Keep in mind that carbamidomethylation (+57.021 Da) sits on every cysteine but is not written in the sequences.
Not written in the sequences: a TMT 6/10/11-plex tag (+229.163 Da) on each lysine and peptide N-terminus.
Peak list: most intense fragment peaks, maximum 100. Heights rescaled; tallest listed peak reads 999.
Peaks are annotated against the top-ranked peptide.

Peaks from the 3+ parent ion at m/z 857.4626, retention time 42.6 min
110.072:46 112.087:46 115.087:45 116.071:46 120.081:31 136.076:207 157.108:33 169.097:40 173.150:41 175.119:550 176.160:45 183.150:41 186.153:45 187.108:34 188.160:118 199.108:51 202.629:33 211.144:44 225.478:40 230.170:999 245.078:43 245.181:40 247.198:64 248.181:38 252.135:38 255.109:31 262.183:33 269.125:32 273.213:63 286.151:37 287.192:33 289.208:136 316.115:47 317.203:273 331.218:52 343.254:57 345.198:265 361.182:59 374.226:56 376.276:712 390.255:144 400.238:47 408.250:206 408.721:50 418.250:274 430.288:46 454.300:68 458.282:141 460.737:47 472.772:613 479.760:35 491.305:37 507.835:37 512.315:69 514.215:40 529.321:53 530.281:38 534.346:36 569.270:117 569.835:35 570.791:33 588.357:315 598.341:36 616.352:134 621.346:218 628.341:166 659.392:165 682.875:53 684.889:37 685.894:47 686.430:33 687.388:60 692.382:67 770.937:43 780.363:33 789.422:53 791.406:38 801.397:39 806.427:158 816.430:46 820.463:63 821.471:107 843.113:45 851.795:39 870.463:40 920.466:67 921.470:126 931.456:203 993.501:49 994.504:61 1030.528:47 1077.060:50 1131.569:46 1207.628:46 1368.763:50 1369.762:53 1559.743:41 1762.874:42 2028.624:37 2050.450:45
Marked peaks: 230.170: whole tag | 376.276: y1 | 472.772: y6(2+) | 588.357: y3 | 418.250: b2 | 317.203: b1 | 408.250: y5(2+) | 931.456: b7 | 659.392: y4 | 390.255: a2 | 289.208: a1 | 616.352: b4 | 820.463: y13(2+) | 687.388: b5 | 1369.762: y10 iso1 | 1077.060: y18(2+) | 1368.763: y10 | 316.115: int(AED) | 1030.528: b8 | 400.238: b2-H2O | 112.087: imm. R-NH3 | 816.430: b6 | 1131.569: b9 | 770.937: y12(2+) | 514.215: int(PTAED) | 851.795: p-NH3(3+) | 530.281: y7(2+) | 491.305: y2 | 684.889: y10(2+) | 598.341: b4-H2O
Assignment: STPTAEDVTAPLVDERAPDK (confidence 99%)
Modifications: only the fixed ones; Elemental formula: C105[13C]8H186N26[15N]2O39; Precursor error: +0.7 ppm; Backbone bonds with an ion: 16 of 19; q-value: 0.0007; From protein: Microtubule-associated protein tau (Mapt, P10637); Neutral mass: 2569.366 Da; Residues whose order the peaks leave open: P3-T4, P11-V13

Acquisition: The origin of the sample is Mus musculus. Enzyme: trypsin. How were the spectra acquired? On Q Exactive, using HCD.